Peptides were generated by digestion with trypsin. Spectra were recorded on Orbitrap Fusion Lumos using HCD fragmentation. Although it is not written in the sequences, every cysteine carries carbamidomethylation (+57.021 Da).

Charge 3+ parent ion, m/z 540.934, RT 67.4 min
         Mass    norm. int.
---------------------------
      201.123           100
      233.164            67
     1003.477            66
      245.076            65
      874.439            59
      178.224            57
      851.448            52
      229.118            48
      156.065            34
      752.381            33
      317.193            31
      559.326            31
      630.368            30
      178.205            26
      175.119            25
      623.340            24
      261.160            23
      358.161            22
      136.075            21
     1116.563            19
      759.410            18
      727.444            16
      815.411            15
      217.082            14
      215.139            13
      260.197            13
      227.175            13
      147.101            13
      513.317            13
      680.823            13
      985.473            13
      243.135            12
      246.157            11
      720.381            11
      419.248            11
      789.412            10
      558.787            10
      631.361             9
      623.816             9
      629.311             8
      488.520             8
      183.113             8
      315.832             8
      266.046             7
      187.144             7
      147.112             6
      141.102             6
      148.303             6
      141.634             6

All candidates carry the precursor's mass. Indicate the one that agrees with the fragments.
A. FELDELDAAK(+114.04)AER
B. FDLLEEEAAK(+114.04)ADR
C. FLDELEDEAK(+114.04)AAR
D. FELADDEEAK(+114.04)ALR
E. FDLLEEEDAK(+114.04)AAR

Option C, FLDELEDEAK(+114.04)AAR. Tally of matched b and y ions: 5 for A, 3 for B, 12 for C, 1 for D and 7 for E.

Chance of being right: 0.99
Peaks accounted for: 175.12 = y1; 246.16 = y2; 317.19 = y3; 559.33 = y4; 630.37 = y5; 759.41 = y6; 874.44 = y7; 1003.48 = y8; 1116.56 = y9; 558.79 = y9²⁺; 680.82 = y11²⁺; 261.16 = b2; 985.47 = y8-H2O; 233.16 = a2; 358.16 = int(LDE)